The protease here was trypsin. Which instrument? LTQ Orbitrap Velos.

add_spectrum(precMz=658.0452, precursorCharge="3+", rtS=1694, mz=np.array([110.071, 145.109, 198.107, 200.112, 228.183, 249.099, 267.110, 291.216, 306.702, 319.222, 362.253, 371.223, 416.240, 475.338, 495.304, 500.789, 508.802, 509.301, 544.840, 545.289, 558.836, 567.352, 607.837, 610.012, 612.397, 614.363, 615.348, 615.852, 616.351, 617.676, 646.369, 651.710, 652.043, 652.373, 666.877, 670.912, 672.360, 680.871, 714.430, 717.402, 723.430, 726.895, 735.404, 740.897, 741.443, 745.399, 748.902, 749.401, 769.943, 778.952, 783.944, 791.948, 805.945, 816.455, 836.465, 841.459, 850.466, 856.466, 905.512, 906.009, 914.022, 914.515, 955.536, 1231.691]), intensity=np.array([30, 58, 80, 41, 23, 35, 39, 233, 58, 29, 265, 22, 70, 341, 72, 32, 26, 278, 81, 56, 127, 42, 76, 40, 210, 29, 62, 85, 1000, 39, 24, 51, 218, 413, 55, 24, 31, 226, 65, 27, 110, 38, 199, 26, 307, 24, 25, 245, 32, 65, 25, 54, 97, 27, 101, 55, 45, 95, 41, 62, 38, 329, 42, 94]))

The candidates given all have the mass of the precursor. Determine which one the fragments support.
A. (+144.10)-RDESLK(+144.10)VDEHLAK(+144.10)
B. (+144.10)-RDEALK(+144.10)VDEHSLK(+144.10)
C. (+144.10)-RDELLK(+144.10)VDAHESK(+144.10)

Best fit: A

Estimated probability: 99%
Ion assignments: 616.351 is b8²⁺ | 652.373 is prec-NH3³⁺ | 475.338 is y3 | 741.443 is y5 | 509.301 is b6²⁺ | 362.253 is y2 | 749.401 is b10²⁺ | 291.216 is y1 | 680.871 is b9²⁺ | 652.043 is prec-H2O³⁺ | 612.397 is y4 | 558.836 is b7²⁺ | 723.430 is y5-H2O | 836.465 is y12²⁺ | 805.945 is b11²⁺ | 856.466 is y6 | 1231.691 is b8 | 607.837 is b8-NH3²⁺ | 416.240 is b2 | 714.430 is y10²⁺ | 778.952 is y11²⁺ | 145.109 is tag ion | 306.702 is y4²⁺ | 841.459 is b12²⁺ | 955.536 is y7 | 200.112 is b2-NH3²⁺ | 267.110 is EH internal | 249.099 is EH-H2O internal | 769.943 is y11-H2O²⁺ | 500.789 is b6-NH3²⁺ | 672.360 is b9-NH3²⁺ | 110.071 is imm(H) | 717.402 is a5 | 670.912 is y9²⁺ | 745.399 is b5 | 371.223 is y5²⁺